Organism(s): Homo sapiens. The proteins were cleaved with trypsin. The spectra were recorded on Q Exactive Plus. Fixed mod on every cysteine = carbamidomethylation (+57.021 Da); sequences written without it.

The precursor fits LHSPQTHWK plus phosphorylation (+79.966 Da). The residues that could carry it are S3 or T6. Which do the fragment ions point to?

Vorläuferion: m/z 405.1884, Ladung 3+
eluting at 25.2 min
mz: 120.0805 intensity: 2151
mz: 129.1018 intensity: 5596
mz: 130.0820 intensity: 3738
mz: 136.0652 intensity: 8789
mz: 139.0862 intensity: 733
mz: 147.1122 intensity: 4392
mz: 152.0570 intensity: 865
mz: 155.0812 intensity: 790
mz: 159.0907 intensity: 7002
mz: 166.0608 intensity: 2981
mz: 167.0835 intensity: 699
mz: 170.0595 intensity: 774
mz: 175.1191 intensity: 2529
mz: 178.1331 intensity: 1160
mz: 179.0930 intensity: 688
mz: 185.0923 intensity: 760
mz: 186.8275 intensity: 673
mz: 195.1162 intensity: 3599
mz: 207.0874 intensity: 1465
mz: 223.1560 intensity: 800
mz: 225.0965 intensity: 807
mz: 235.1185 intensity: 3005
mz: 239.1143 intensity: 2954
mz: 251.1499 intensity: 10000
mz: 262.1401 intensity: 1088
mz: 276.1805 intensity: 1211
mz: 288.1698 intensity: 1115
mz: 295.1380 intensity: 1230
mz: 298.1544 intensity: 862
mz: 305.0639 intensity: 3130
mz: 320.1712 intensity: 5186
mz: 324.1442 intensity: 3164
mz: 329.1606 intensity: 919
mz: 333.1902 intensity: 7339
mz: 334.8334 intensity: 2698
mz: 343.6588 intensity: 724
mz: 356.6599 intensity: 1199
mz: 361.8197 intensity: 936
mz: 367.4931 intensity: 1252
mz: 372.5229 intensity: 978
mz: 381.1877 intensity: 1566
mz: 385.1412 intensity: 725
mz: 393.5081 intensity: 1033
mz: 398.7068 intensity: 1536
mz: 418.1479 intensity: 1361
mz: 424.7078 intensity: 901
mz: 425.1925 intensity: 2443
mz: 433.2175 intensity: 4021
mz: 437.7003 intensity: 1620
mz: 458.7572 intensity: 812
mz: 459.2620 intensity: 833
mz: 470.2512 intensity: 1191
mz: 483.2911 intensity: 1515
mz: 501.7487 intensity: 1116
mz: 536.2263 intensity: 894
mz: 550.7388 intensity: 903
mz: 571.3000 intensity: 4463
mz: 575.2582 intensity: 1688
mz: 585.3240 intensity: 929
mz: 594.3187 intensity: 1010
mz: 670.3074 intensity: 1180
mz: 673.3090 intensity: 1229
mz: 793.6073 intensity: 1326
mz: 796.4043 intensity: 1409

Fits S3, not T6: y6^2+ at 398.7068, y4 at 571.3000 and y6 at 796.4043. Assigned site S3: LHS(+79.97)PQTHWK.

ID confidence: 99%
Marked peaks: y1-18 129.1018; y1 147.1122; immonium W 159.0907; a2 223.1560; b2 251.1499; b3-98 320.1712; y2 333.1902; y8^3+ 367.4931; precursor-98^3+ 372.5229; y6^2+ 398.7068; b3 418.1479; internal-THW 425.1925; y7-98^2+ 433.2175; y3 470.2512; y8-98^2+ 501.7487; y8^2+ 550.7388; y4 571.3000; y6 796.4043